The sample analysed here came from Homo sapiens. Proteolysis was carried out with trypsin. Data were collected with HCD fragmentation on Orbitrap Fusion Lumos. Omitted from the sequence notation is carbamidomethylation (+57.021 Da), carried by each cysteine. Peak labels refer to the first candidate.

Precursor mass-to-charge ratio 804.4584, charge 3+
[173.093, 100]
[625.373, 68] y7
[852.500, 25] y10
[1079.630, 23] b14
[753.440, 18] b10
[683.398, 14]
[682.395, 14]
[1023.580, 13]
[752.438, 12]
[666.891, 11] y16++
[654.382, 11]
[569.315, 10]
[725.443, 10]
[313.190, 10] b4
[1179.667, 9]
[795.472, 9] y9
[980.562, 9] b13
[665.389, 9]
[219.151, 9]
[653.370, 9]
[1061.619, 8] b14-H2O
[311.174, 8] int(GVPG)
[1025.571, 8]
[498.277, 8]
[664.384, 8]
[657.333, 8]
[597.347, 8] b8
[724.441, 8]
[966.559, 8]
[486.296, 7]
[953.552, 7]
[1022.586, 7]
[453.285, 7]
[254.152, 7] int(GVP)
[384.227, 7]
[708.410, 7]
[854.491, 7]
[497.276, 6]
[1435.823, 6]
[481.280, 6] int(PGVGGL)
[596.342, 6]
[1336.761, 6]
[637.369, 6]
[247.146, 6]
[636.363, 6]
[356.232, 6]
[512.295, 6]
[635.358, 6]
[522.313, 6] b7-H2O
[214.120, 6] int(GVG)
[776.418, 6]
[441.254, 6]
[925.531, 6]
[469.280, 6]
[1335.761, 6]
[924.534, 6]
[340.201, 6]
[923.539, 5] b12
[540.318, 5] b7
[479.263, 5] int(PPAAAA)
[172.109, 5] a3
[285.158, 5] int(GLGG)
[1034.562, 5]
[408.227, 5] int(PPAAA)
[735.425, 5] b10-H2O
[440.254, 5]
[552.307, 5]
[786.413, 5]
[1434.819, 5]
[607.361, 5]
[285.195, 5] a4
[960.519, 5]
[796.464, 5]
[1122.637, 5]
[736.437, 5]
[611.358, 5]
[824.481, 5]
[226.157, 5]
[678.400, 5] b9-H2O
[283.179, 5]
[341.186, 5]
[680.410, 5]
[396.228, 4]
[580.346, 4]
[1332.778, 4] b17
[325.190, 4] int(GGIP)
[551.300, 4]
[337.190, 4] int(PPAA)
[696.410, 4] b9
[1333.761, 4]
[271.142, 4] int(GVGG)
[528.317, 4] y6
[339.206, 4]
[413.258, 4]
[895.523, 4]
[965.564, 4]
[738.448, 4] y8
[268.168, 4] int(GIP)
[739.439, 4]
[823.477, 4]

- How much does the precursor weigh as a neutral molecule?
  (m/z − 1.00728) × 3 = 2410.353 Da.

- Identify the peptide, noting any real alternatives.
  1. AAGLGGLGVGGLGVPGVGGLGGIPPAAAAK - 0.90

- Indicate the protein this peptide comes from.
  Elastin (ELN, P15502), residues 706 to 735.

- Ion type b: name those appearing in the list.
  b4, b7, b8, b9, b10, b12, b13, b14 and b17.

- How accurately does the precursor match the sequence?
  The error is -6.7 ppm, given a calculated m/z of 804.4638.

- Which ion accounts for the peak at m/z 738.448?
  Ion: y8. m/z: 738.448. Corresponds to the last 8 residues (IPPAAAAK), charge 1+.